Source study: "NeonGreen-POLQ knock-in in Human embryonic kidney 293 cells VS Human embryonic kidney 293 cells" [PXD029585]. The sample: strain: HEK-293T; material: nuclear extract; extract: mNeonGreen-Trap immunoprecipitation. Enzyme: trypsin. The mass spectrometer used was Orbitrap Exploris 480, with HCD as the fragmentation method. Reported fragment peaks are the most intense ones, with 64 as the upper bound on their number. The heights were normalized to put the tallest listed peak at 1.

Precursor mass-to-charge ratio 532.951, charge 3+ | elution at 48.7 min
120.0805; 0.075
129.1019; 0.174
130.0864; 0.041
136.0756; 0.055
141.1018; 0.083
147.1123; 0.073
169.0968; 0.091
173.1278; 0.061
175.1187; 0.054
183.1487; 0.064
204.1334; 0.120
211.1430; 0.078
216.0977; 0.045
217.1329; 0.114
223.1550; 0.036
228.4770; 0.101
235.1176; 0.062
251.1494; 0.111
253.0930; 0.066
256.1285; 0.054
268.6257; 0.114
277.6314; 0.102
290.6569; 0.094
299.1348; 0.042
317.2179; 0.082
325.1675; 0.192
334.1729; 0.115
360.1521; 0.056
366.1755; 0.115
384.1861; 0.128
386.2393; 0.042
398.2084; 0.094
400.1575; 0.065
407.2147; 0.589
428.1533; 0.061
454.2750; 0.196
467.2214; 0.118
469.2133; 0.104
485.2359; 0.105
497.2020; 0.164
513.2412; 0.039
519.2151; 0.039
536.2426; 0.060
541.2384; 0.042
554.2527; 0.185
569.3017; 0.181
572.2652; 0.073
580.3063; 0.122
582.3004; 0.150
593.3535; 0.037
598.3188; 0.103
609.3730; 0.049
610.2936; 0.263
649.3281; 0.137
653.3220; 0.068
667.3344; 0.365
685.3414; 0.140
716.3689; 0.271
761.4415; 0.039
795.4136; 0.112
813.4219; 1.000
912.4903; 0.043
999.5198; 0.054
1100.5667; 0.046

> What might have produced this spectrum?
{"IPASQTSVPFDHLGK": 0.99}

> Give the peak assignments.
| m/z | ion |
|---|---|
| 120.0805 | immonium F |
| 129.1019 | y1-H2O |
| 130.0864 | y1-NH3 |
| 141.1018 | internal PA-CO |
| 147.1123 | y1 |
| 169.0968 | internal PA |
| 183.1487 | a2 |
| 204.1334 | y2 |
| 211.1430 | b2 |
| 216.0977 | internal SQ |
| 223.1550 | internal HL-CO |
| 251.1494 | internal HL |
| 253.0930 | internal DH |
| 256.1285 | internal PAS |
| 317.2179 | y3 |
| 360.1521 | internal PFD |
| 366.1755 | internal DHL |
| 384.1861 | internal PASQ |
| 398.2084 | y7-H2O++ |
| 400.1575 | internal FDH |
| 407.2147 | y7++ |
| 454.2750 | y4 |
| 485.2359 | internal PASQT |
| 513.2412 | internal FDHL |
| 569.3017 | y5 |
| 572.2652 | internal PASQTS |
| 580.3063 | b6-H2O |
| 598.3188 | b6 |
| 610.2936 | internal PFDHL |
| 649.3281 | y12-H2O++ |
| 667.3344 | b7-H2O |
| 716.3689 | y6 |
| 795.4136 | y7-H2O |
| 813.4219 | y7 |
| 912.4903 | y8 |
| 999.5198 | y9 |
| 1100.5667 | y10 |

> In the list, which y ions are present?
y1, y2, y3, y4, y5, y6, y7, y8, y9 and y10.